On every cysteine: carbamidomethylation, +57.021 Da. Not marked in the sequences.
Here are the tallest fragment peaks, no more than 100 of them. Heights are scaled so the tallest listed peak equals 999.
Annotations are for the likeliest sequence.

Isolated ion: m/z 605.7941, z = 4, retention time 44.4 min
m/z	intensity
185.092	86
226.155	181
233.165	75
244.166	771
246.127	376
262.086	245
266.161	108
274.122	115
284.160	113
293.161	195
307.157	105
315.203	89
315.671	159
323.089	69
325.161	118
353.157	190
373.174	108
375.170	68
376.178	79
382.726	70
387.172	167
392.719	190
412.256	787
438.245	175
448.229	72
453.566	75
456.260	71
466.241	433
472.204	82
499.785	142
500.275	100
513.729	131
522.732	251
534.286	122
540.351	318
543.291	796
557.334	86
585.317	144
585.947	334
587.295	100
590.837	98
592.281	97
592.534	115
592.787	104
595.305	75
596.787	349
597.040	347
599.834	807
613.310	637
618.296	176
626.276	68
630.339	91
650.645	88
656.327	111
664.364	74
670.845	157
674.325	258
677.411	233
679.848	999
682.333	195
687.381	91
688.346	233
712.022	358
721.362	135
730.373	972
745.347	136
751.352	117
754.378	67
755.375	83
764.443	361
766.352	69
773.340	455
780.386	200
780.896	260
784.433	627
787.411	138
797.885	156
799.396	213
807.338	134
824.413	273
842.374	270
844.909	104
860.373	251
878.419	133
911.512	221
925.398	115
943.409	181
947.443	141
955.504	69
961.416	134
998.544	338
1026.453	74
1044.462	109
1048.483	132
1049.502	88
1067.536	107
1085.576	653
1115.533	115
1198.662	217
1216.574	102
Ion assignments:
ion	m/z
y2	244.166
y3	315.203
y4	412.256
y5	540.351
y6	677.411
y7	764.443
y7 2+	382.726
y8	911.512
y8 2+	456.260
y9	998.544
y10	1085.576
y10 2+	543.291
y11	1198.662
y11 2+	599.834
y12 2+	679.848
y12 3+	453.566
y13 2+	730.373
y14 2+	780.896
y15 2+	824.413
b4	353.157
b5	466.241
b6	613.310
b6 2+	307.157
b7	773.340
b7 2+	387.172
b8	860.373
b9	961.416
y2-H2O	226.155
y10-H2O 2+	534.286
y12-H2O 2+	670.845
y13-H2O 2+	721.362
b5-H2O	448.229
b6-H2O	595.305
b9-H2O	943.409
b10-H2O	1044.462
b10-H2O 2+	522.732
a4	325.161
a5	438.245
a6	585.317
a7	745.347
int. CL-CO	246.127
int. TC	262.086
int. HK	266.161
int. CL	274.122
int. TCL	375.170
Proposed peptide: GSAHLFCSTTCLSSFSHKPAPK, 99%
PTMs: only the fixed ones | Precursor mass error: +2.5 ppm | Share of listed intensity explained: 62% | Backbone bonds with an ion: 17 of 21 | Source protein: Zinc finger MYM-type protein 2 (ZMYM2, Q9UBW7) | Species: Homo sapiens | Measured neutral mass: 2419.147 Da | Stretches of unproven order: G1-H4, P21-K22

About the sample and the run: The sample was prepared from Homo sapiens. The sample: strain: U2OS; treatment: untreated; time: 0 h; extract: His10-SUMO-2 conjugate purification (denaturing). Digested with trypsin. Peptide fragmentation: HCD.